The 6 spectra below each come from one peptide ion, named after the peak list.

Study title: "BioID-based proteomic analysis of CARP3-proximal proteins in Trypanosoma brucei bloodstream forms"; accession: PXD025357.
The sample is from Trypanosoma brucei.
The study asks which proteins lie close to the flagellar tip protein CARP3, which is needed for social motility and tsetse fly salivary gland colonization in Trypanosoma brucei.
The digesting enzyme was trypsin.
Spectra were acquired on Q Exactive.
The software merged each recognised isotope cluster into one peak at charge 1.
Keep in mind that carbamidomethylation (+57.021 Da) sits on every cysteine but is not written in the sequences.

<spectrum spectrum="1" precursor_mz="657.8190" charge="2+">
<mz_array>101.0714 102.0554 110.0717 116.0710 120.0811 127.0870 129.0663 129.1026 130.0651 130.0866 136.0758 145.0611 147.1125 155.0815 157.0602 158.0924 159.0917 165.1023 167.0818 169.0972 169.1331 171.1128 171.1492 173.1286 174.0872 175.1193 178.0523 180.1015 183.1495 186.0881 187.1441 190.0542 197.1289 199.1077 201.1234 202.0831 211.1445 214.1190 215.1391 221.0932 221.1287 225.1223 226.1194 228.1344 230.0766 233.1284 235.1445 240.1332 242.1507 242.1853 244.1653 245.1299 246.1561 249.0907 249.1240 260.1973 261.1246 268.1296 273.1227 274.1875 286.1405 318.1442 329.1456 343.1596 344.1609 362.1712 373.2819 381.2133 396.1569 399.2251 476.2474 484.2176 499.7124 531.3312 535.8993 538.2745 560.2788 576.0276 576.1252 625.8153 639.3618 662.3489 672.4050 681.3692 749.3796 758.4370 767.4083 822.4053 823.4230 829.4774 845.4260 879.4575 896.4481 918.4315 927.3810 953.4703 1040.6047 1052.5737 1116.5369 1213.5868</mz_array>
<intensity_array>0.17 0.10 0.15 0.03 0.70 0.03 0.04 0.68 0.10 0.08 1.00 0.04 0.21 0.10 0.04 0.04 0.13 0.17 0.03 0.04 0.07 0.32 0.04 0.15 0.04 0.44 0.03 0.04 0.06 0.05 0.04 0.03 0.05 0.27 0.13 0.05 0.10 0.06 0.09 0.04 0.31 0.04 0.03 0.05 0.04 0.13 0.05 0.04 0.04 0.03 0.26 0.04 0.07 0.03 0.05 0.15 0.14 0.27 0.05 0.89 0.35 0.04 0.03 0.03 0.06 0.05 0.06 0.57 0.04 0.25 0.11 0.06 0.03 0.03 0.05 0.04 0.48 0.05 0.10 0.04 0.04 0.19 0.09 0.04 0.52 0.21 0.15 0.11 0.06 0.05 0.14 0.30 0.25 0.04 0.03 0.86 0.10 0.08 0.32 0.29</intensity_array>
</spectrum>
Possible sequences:
  TPYGFSSVSDVR | confident
Elemental formula: C58H87N15O20 | Monoisotopic mass: 1313.6252 Da | Mass error: -1.3 ppm | Cleavages seen: 9 of 11
Identified fragments:
  120.0811 immonium F
  136.0758 immonium Y
  158.0924 y1-NH3+
  171.1128 a2+
  175.1193 y1+
  199.1077 b2+
  221.0932 YG internal
  233.1284 PY-CO internal
  261.1246 PY internal
  274.1875 y2+
  318.1442 PYG internal
  344.1609 b3-H2O+
  362.1712 b3+
  476.2474 y4+
  662.3489 y6+
  749.3796 y7+
  896.4481 y8+
  953.4703 y9+
  1116.5369 y10+
  1213.5868 y11+

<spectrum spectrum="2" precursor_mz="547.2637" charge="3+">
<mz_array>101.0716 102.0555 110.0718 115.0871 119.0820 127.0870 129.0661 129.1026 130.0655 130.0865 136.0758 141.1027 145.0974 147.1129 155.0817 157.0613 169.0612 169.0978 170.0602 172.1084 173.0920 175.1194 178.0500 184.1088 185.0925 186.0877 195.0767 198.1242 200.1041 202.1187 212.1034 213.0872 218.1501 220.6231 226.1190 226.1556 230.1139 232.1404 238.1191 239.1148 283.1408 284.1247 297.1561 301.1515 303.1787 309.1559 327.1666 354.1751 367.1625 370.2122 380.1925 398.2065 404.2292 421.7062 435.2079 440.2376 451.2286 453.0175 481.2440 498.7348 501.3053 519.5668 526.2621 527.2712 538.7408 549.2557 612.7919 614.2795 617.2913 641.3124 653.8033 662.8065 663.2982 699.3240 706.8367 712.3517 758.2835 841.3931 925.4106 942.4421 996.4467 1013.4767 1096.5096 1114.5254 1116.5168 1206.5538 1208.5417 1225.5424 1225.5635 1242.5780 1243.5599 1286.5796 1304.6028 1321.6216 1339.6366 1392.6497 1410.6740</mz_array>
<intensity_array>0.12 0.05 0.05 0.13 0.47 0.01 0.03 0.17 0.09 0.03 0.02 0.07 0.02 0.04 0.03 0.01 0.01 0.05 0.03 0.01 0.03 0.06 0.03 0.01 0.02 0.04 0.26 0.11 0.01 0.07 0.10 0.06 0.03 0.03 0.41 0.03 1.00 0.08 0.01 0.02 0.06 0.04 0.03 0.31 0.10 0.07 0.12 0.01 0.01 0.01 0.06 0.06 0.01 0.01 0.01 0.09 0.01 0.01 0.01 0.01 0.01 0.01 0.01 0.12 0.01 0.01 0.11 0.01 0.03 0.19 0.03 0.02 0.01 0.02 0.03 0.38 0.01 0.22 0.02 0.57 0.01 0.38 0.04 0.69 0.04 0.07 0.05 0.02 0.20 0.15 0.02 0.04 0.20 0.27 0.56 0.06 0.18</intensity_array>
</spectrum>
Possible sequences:
  TQAPQTATEANSHAGR | confident
Elemental formula: C65H106N24O26 | Monoisotopic mass: 1638.7710 Da | Mass error: -1.1 ppm | Cleavages seen: 14 of 15
Identified fragments:
  101.0716 immonium Q
  102.0555 immonium E
  110.0718 immonium H
  129.0661 AG internal
  141.1027 AP-CO internal
  145.0974 TA-CO internal
  155.0817 TA-H2O internal
  169.0978 AP internal
  172.1084 QA-CO internal
  173.0920 TA internal
  175.1194 y1+
  186.0877 AN internal
  198.1242 PQ-CO internal
  200.1041 QA internal
  202.1187 a2+
  212.1034 b2-H2O+
  213.0872 b2-NH3+
  220.6231 y4++
  226.1190 PQ internal
  230.1139 b2+
  232.1404 y2+
  283.1408 b3-H2O+
  284.1247 b3-NH3+
  297.1561 QAP internal
  301.1515 b3+
  303.1787 y3+
  309.1559 PQT-H2O internal
  327.1666 PQT internal
  370.2122 a4+
  380.1925 b4-H2O+
  398.2065 b4+
  440.2376 y4+
  498.7348 y10-NH3++
  526.2621 b5+
  527.2712 y5+
  549.2557 y11-NH3++
  612.7919 y12-H2O++
  641.3124 y6+
  712.3517 y7+
  841.3931 y8+
  925.4106 y9-NH3+
  942.4421 y9+
  996.4467 y10-NH3+
  1013.4767 y10+
  1114.5254 y11+
  1225.5635 y12-NH3+
  1242.5780 y12+
  1321.6216 y13-H2O+
  1339.6366 y13+
  1410.6740 y14+

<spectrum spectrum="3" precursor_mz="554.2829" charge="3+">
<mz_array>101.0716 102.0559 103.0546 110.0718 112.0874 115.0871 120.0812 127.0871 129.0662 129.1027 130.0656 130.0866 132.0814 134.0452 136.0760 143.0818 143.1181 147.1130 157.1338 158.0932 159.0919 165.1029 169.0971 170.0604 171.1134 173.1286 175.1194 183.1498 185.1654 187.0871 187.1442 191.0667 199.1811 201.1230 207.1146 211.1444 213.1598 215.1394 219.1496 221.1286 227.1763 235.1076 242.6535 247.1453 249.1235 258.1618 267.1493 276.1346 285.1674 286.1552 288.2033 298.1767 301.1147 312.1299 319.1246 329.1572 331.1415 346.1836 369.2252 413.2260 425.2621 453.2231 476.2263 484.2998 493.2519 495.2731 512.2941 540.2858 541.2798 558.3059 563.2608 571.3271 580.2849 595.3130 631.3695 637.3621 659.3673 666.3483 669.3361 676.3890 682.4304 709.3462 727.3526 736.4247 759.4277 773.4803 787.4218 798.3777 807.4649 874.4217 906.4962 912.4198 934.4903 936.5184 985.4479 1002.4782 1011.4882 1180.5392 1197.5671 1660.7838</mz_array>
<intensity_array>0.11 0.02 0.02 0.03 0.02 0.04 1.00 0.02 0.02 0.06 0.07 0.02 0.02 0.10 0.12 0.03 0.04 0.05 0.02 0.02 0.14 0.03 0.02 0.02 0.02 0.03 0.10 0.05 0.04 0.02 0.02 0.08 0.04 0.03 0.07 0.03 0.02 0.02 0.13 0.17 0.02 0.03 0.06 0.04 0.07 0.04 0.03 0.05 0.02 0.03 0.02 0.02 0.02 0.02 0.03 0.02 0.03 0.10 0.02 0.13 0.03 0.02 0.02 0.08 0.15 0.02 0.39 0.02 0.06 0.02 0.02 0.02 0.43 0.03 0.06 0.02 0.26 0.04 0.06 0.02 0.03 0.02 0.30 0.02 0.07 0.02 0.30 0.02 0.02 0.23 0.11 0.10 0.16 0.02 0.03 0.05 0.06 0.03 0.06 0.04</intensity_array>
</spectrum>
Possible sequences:
  RQQVFQFFSFGNR | confident
Elemental formula: C77H109N23O19 | Monoisotopic mass: 1659.8270 Da | Mass error: -0.1 ppm | Cleavages seen: 10 of 12
Identified fragments:
  101.0716 immonium Q
  112.0874 immonium R-NH3
  120.0812 immonium F
  158.0932 y1-NH3+
  175.1194 y1+
  207.1146 b3++
  219.1496 VF-CO internal
  235.1076 FS internal
  247.1453 VF internal
  276.1346 FQ internal
  285.1674 b2+
  329.1572 y3-NH3+
  346.1836 y3+
  413.2260 b3+
  476.2263 y4-NH3+
  484.2998 a4+
  493.2519 y4+
  495.2731 b4-NH3+
  512.2941 b4+
  541.2798 b8++
  563.2608 y5-NH3+
  580.2849 y5+
  631.3695 a5+
  659.3673 b5+
  709.3462 y6-H2O+
  727.3526 y6+
  759.4277 a6+
  787.4218 b6+
  874.4217 y7+
  906.4962 a7+
  934.4903 b7+
  985.4479 y8-NH3+
  1002.4782 y8+

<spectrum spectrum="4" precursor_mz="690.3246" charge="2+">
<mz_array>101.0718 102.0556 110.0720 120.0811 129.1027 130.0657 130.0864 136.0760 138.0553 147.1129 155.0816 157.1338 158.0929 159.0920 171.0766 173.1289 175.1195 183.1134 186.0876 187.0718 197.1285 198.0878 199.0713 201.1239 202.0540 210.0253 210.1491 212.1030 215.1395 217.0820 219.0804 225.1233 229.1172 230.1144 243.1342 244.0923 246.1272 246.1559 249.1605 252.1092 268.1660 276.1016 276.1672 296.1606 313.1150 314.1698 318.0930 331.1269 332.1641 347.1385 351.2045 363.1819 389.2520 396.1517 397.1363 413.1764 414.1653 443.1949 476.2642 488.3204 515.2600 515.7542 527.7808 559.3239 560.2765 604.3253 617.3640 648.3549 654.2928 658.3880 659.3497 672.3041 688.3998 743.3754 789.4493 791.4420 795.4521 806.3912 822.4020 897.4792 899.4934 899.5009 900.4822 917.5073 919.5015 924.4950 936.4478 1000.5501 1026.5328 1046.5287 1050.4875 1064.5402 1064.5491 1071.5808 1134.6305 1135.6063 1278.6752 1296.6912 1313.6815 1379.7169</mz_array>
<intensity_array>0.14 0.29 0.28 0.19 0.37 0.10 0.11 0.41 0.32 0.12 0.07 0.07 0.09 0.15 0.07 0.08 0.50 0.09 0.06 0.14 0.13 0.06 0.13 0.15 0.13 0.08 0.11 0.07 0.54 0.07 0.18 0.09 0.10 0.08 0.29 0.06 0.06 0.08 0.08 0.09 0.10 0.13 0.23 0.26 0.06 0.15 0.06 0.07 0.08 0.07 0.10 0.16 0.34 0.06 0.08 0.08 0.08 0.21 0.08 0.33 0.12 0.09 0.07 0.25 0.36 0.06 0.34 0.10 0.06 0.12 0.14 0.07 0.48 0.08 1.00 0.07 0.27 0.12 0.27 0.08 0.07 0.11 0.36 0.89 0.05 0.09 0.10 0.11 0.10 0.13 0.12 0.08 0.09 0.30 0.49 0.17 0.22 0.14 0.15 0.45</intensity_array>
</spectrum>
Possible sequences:
  LSENNMSQIGMR | fairly confident
Elemental formula: C54H94N18O20S2 | Monoisotopic mass: 1378.6333 Da | Mass error: +1.0 ppm | Cleavages seen: 8 of 11
Identified fragments:
  101.0718 immonium Q
  102.0556 immonium E
  158.0929 y1-NH3+
  173.1289 a2+
  175.1195 y1+
  183.1134 b2-H2O+
  201.1239 b2+
  363.1819 y3+
  476.2642 y4+
  604.3253 y5+
  822.4020 y7+
  936.4478 y8+
  1050.4875 y9+

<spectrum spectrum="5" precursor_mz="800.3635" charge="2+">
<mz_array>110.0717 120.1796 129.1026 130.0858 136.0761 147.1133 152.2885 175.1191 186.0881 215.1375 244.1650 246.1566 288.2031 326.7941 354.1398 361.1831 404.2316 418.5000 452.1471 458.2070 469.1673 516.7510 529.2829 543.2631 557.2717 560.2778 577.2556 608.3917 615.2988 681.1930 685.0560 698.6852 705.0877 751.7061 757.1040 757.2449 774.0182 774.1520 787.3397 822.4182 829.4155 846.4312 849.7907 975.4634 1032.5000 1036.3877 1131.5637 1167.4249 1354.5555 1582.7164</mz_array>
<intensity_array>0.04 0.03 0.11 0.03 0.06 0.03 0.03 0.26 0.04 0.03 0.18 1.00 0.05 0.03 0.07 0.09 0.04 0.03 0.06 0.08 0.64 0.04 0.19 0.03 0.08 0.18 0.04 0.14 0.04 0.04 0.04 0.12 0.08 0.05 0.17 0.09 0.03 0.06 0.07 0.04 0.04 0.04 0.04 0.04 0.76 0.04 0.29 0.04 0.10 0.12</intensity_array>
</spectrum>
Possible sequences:
  (pyro)-QGANDVGEDKELDAR | confident
Elemental formula: C64H102N20O28 | Monoisotopic mass: 1598.7172 Da | Mass error: -3.0 ppm | Cleavages seen: 7 of 14
Identified fragments:
  175.1191 y1+
  186.0881 AN internal
  246.1566 y2+
  354.1398 b4+
  361.1831 y3+
  469.1673 b5+
  516.7510 y9++
  846.4312 y7+
  1032.5000 y9+
  1131.5637 y10+

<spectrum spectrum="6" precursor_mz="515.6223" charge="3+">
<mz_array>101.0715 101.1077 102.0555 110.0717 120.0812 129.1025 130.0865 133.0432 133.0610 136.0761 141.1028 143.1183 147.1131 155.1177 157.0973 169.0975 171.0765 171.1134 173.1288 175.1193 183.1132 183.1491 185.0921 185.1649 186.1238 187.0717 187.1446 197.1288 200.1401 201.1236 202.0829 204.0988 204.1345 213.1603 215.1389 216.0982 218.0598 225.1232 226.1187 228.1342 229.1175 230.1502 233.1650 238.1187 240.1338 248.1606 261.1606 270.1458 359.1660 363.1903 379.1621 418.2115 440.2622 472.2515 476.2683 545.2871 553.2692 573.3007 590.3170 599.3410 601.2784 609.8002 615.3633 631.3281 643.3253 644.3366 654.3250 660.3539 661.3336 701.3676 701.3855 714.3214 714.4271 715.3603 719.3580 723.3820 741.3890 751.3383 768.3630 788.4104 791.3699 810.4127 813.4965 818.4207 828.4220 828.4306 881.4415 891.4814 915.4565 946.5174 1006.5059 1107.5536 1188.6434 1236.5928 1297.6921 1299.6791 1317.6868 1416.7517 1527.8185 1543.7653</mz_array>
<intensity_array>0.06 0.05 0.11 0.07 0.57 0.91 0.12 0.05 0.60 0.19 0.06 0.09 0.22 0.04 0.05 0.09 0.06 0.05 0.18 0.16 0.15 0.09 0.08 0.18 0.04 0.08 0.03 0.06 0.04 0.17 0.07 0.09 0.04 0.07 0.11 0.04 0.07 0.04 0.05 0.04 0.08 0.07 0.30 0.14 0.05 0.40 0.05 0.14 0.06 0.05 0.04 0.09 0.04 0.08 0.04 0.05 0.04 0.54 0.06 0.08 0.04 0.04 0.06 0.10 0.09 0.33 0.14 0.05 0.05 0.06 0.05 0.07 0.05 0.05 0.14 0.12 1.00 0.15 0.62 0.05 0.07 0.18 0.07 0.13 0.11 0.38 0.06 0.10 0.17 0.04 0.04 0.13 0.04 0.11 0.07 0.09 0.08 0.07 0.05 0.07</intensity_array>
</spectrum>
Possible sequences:
  KVELEKVENLDTK | fairly confident
Elemental formula: C67H117N17O24 | Monoisotopic mass: 1543.8457 Da | Mass error: -0.4 ppm | Cleavages seen: 11 of 12
Identified fragments:
  101.1077 a1+
  102.0555 immonium E
  129.1025 y1-H2O+
  130.0865 y1-NH3+
  147.1131 y1+
  230.1502 y2-H2O+
  248.1606 y2+
  363.1903 y3+
  476.2683 y4+
  590.3170 y5+
  599.3410 b5+
  719.3580 y6+
  818.4207 y7+
  946.5174 y8+
  1188.6434 y10+
  1297.6921 b11+
  1299.6791 y11-H2O+
  1317.6868 y11+
  1416.7517 y12+